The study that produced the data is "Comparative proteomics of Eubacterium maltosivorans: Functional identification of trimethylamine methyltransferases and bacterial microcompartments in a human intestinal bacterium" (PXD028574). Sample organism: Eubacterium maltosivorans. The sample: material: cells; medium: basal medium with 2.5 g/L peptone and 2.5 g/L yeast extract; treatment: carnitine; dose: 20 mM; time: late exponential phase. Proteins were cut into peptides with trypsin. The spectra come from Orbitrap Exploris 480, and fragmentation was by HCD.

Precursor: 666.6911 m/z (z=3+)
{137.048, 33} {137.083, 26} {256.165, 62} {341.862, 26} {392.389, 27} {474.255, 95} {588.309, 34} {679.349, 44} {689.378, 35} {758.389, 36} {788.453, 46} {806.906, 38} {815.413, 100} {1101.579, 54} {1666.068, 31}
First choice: AAILNSANAAAANTAAKPETK, 90%
Modified residues: none; Molecular formula: C84H144N26O30; Calculated monoisotopic mass: 1997.0542 Da; Precursor mass error: -1.3 ppm; Backbone bonds with an ion: 6 of 20; Species: Eubacterium maltosivorans; Stretches of unproven order: A1-I3, S6-A7, N8-A10, A11-K17, P18-K21
Fragment assignments: 256.165 = b_3, 474.255 = y_4, 679.349 = y_14++, 758.389 = y_16++, 806.906 = y_17-NH3++, 815.413 = y_17++, 1101.579 = y_11